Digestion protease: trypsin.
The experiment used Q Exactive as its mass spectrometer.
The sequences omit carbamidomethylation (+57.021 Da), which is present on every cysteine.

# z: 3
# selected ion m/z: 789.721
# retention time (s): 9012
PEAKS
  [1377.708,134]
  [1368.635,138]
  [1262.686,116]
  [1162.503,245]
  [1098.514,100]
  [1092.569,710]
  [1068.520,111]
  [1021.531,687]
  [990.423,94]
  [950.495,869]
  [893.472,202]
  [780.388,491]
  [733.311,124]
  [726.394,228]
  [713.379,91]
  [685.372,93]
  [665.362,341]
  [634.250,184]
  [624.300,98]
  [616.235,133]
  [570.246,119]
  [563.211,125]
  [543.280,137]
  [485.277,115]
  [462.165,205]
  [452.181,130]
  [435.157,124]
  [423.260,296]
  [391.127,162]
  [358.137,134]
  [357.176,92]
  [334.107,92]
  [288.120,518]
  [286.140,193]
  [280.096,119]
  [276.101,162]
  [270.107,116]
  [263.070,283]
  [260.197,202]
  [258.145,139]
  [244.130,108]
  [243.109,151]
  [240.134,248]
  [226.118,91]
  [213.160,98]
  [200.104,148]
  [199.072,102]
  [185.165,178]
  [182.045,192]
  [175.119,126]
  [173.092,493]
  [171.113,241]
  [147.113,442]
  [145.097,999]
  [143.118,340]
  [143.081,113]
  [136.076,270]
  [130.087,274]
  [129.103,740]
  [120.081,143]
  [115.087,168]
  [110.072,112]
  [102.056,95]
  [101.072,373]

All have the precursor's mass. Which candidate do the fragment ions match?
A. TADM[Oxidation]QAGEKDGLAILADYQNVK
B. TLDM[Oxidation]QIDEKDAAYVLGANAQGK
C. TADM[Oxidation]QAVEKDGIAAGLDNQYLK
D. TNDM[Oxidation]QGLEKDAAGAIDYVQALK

C, sequence TADM[Oxidation]QAVEKDGIAAGLDNQYLK.

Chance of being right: 99%
Peak assignments: [(101.072, "Imm-Q"), (102.056, "Imm-E"), (115.087, "internal AA-CO"), (129.103, "y1-H2O"), (130.087, "y1-NH3"), (136.076, "Imm-Y"), (143.081, "internal AA"), (143.118, "internal AV-CO"), (145.097, "a2"), (147.113, "y1"), (171.113, "internal AV"), (173.092, "b2"), (200.104, "internal QA"), (240.134, "internal EK-H2O"), (243.109, "internal NQ"), (244.130, "internal KD"), (258.145, "internal EK"), (260.197, "y2"), (263.070, "internal DM[Oxidation]"), (270.107, "b3-H2O"), (276.101, "internal M[Oxidation]Q"), (286.140, "internal DGI"), (288.120, "b3"), (334.107, "internal ADM[Oxidation]"), (357.176, "internal DGIA"), (358.137, "internal DNQ"), (391.127, "internal DM[Oxidation]Q"), (423.260, "y3"), (435.157, "b4"), (462.165, "internal ADM[Oxidation]Q"), (563.211, "b5"), (616.235, "b6-H2O"), (634.250, "b6"), (665.362, "y5"), (780.388, "y6"), (893.472, "y7"), (950.495, "y8"), (1021.531, "y9"), (1092.569, "y10"), (1162.503, "b11"), (1377.708, "y13")]